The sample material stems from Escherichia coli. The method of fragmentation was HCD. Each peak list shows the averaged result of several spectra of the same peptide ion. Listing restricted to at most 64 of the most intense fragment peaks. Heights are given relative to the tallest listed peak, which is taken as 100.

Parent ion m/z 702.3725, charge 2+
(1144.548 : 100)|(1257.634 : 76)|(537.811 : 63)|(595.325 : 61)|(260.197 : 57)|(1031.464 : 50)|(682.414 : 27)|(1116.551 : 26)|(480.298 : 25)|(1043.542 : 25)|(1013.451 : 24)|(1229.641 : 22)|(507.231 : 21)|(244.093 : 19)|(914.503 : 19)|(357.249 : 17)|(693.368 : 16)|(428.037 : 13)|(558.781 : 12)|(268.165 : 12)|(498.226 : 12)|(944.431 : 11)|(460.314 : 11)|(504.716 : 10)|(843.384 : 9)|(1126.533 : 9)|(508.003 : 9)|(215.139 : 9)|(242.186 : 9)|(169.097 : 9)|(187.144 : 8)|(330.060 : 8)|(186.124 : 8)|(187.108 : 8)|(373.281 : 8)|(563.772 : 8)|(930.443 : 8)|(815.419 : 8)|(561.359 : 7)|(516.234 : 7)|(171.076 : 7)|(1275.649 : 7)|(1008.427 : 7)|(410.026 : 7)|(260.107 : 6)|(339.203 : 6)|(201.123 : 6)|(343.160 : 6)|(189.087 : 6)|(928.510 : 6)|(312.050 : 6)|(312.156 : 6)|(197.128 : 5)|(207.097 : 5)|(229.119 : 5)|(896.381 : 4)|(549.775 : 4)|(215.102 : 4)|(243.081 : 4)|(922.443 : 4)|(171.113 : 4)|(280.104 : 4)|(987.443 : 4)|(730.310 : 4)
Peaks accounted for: 171.08 TS-H2O internal | 187.11 a2 | 187.14 LT-CO internal | 189.09 TS internal | 197.13 LT-H2O internal | 201.12 SL internal | 215.10 b2 | 215.14 LT internal | 242.19 y2-H2O | 260.20 y2 | 373.28 y3 | 460.31 y4 | 480.30 y8++ | 507.23 b9-H2O++ | 516.23 b9++ | 537.81 y9++ | 561.36 y5 | 563.77 b10-H2O++ | 595.33 y10++ | 693.37 precursor-H2O++ | 843.38 b7 | 944.43 b8 | 1013.45 b9-H2O | 1031.46 b9 | 1116.55 a10 | 1126.53 b10-H2O | 1144.55 b10 | 1229.64 a11 | 1257.63 b11
Best hit: VDDDRELTSLLK, 99%
Mods: none | Share of listed intensity explained: 68% | Backbone bonds with an ion: 8 of 11 | Species: Escherichia coli | Residues the ladder does not order: V1-D2, R5-L7